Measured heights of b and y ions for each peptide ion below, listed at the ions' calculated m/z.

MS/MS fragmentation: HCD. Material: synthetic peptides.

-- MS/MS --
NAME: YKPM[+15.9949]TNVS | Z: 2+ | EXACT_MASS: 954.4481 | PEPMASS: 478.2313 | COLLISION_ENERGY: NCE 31
   Product m/z      INTENSITY     annotation
       850.413             24             b7
       792.392             13             y7
       751.344            100             b6
       664.297             36             y6
       637.301             22             b5
       536.254             10             b4
       425.710              8          b7 2+
       376.176             51          b6 2+
       319.154              6          b5 2+
       292.166             84             b2
       205.118             38             y2
       106.050             67             y1

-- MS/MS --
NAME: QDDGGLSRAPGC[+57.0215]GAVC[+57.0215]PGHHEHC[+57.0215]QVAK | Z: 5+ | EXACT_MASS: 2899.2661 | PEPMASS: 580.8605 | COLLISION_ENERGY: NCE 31
   Product m/z      INTENSITY     annotation
      1299.601              2            y11
      1008.468              6             y8
       900.417              3             b9
       871.409              4             y7
       848.058              2         y24 3+
       843.883             14         y15 2+
       829.380              4             b8
       829.051              3         y23 3+
       815.372              7         y14 2+
       810.044              2         y22 3+
       779.854             22         y13 2+
       772.349             10         y21 3+
       742.366              6             y6
       730.320             44         y12 2+
       721.328              9         b15 2+
       691.305              2         y19 3+
       671.794             17         b14 2+
       667.626              5         y18 3+
       650.304            100         y11 2+
       636.275             21         b13 2+
       635.275              2         y17 3+
       616.268              4         y16 3+
       607.765              5         b12 2+
       605.308              4             y5
       601.778              9         y10 2+
       586.247              2             b6
       573.267             12          y9 2+
       562.924              4         y15 3+
       527.749              9         b11 2+
       520.238              4         y13 3+
       504.738              4          y8 2+
       487.215             11         y12 3+
       473.163              3             b5
       450.712              3          b9 2+
       445.277              2             y4
       433.872             10         y11 3+
       317.218              3             y3
       244.093              5             b2
       218.150              8             y2
       147.113              8             y1

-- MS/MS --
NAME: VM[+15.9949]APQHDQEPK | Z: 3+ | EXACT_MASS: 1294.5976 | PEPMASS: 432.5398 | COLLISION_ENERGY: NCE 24
   Product m/z      INTENSITY     annotation
       753.353              8             y6
       616.294              8             y5
       598.772             68         y10 2+
       543.260              5             b5
       526.727             10          b9 2+
       525.254            100          y9 2+
       501.267              9             y4
       489.736             36          y8 2+
       318.148             11             b3
       247.111             20             b2
       244.166             36             y2
       147.113              8             y1

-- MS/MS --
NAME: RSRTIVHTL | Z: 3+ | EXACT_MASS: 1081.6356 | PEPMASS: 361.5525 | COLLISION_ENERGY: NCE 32
   Product m/z      INTENSITY     annotation
       713.442             24             b6
       614.373              8             b5
       476.278              3          b8 2+
       425.754             68          b7 2+
       370.208              2             y3
       357.224            100          b6 2+
       307.690             34          b5 2+
       251.148             25          b4 2+
       244.140              4             b2
       233.150             19             y2
       200.624              8          b3 2+
       132.102             22             y1

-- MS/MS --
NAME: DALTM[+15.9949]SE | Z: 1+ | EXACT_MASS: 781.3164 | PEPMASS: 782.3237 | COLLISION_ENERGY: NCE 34
   Product m/z      INTENSITY     annotation
       635.271              6             b6
       596.260              9             y5
       548.238             11             b5
       483.176             57             y4
       382.128            100             y3
       300.155             63             b3
       235.092             13             y2
       187.071             53             b2
       148.060              8             y1

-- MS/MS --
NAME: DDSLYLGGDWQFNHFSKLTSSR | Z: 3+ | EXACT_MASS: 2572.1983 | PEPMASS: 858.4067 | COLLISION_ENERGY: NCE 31
   Product m/z      INTENSITY     annotation
      1323.680             11            y11
      1176.612              8            y10
      1072.021             43         y18 2+
       990.490             56         y17 2+
       933.948            100         y16 2+
       905.437             33         y15 2+
       821.368              8             b8
       819.413             41         y13 2+
       778.442             11             y7
       707.325              7             b6
       594.241             11             b5
       563.315             10             y5
       431.177             25             b4
       318.093             41             b3
       231.061             30             b2
       175.119             15             y1

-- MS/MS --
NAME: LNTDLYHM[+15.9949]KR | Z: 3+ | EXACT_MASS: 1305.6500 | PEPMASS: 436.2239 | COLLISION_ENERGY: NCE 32
   Product m/z      INTENSITY     annotation
       978.483             16             y7
       863.456             18             y6
       750.372             61             y5
       597.290             52          y9 2+
       587.308            100             y4
       540.269             71          y8 2+
       489.745             38          y7 2+
       450.249             41             y3
       444.209             14             b4
       432.231             73          y6 2+
       429.211              2          b7 2+
       375.689             48          y5 2+
       329.182              3             b3
       303.214             28             y2
       294.158             34          y4 2+
       228.134             34             b2
       175.119             85             y1

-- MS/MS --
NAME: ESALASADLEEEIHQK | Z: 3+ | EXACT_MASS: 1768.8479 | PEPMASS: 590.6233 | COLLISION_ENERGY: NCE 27
   Product m/z      INTENSITY     annotation
      1369.659              1            y12
      1298.622              2            y11
      1211.590              2            y10
      1140.553              6             y9
      1025.526              6             y8
       912.442             14             y7
       820.910              3         y15 2+
       783.400             11             y6
       777.394             13         y14 2+
       745.336              1             b8
       741.875             20         y13 2+
       685.333            100         y12 2+
       654.357              5             y5
       649.815             70         y11 2+
       606.299             16         y10 2+
       570.780              8          y9 2+
       559.272              1             b6
       525.314              4             y4
       513.267              4          y8 2+
       472.240              1             b5
       456.725              1          y7 2+
       412.230             10             y3
       401.203              1             b4
       392.203              1          y6 2+
       288.119              5             b3
       275.171              6             y2
       263.161              1          y4 2+
       217.082              4             b2
       147.113              3             y1

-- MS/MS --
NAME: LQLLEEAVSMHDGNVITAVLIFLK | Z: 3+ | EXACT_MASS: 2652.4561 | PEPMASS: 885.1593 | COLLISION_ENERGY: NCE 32
   Product m/z      INTENSITY     annotation
      1539.889              8            y14
      1402.830             10            y13
      1287.803              9            y12
      1206.664             13         y22 2+
      1150.122              8         y21 2+
      1093.580             11         y20 2+
      1029.059              7         y19 2+
      1017.671              7             y9
       929.019              6         y17 2+
       904.587             14             y8
       879.485             15         y16 2+
       770.448             14         y14 2+
       732.502              5             y6
       633.433              8             y5
       520.349             14             y4
       407.265             27             y3
       355.234             38             b3
       260.197             15             y2
       242.150            100             b2
       147.113             16             y1

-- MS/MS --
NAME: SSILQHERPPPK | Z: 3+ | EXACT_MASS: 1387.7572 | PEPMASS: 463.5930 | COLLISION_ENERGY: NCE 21
   Product m/z      INTENSITY     annotation
       651.370             23         y11 2+
       621.833              8         b11 2+
       607.854            100         y10 2+
       573.307              9         b10 2+
       551.312             97          y9 2+
       524.780              4          b9 2+
       494.770             22          y8 2+
       476.254              6          b8 2+
       438.271              6             y4
       430.741             12          y7 2+
       401.239              3             b4
       362.211              5          y6 2+
       288.155              6             b3
       175.071             19             b2
       147.113              6             y1

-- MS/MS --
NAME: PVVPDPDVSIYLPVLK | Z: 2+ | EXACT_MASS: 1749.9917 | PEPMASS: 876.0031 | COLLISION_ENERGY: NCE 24
   Product m/z      INTENSITY     annotation
      1455.809             97            y13
      1243.730             27            y11
       932.582              6             y8
       777.943             38         y14 2+
       728.408             38         y13 2+
       622.368             11         y11 2+
       569.402              5             y5
       508.277             14             b5
       456.318             17             y4
       296.197            100             b3
       260.197              6             y2
       197.128             94             b2
       147.113              8             y1

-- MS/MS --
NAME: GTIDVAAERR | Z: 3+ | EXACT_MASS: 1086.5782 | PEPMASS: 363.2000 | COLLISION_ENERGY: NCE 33
   Product m/z      INTENSITY     annotation
       816.432              2             y7
       701.405              1             y6
       628.330              1             b7
       602.337              8             y5
       531.300              5             y4
       515.786              1          y9 2+
       465.262             31          y8 2+
       460.263              2             y3
       408.720             85          y7 2+
       351.206            100          y6 2+
       331.220             11             y2
       301.672             22          y5 2+
       266.154              5          y4 2+
       230.635              1          y3 2+
       175.119             41             y1
       166.114             21          y2 2+
       159.076             14             b2

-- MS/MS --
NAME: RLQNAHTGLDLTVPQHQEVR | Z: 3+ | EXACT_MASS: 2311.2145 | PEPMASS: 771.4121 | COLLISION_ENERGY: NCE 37
   Product m/z      INTENSITY     annotation
      1419.770              4            b13
      1321.686              5            y11
      1320.702              3            b12
      1206.659              6            y10
      1106.570              9            b10
      1093.575             13             y9
       992.527             12             y8
       893.459            100             y7
       891.474              2         b16 2+
       878.459              3             b8
       821.438              2             b7
       796.406              7             y6
       720.390             21             b6
       710.389              3         b13 2+
       668.347             14             y5
       661.347              3         y11 2+
       660.855              4         b12 2+
       610.331              9         b11 2+
       583.331             21             b5
       553.789             85         b10 2+
       531.289              8             y4
       512.294              4             b4
       496.767              4          y8 2+
       496.275             13          b9 2+
       447.233             17          y7 2+
       439.733             22          b8 2+
       411.222             15          b7 2+
       403.230              2             y3
       398.707              2          y6 2+
       398.251              3             b3
       360.699             15          b6 2+
       334.677              4          y5 2+
       274.187             11             y2
       266.148              2          y4 2+
       175.119             12             y1